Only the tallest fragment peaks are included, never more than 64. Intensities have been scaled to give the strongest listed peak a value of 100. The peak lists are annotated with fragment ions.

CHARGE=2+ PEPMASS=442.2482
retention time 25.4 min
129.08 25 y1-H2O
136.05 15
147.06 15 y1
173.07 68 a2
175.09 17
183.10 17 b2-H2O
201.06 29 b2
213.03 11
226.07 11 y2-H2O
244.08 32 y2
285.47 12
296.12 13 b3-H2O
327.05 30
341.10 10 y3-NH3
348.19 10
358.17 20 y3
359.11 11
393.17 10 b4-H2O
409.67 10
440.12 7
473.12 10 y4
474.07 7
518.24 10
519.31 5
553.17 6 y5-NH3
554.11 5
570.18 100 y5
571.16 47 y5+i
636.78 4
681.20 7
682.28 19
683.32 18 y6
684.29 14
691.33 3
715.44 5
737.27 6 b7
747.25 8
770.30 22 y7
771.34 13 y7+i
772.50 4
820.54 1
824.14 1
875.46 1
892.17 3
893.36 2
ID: LSLPDNPK - 0.99
Theoretical neutral mass: 882.4811 Da
Mass error: +0.9 ppm
Explained intensity: 68%
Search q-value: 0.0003
Neutral mass: 882.482 Da

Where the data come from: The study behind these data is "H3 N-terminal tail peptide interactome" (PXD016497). Species of origin: Xenopus laevis. Experimental condition: material: egg extract; extract: biotinylated H3.3 N-terminal tail peptide pull-down, streptavidin beads. Proteins were digested with trypsin. Run on Orbitrap Fusion, fragmented with HCD. Expect fragment mass errors of up to 0.5 m/z.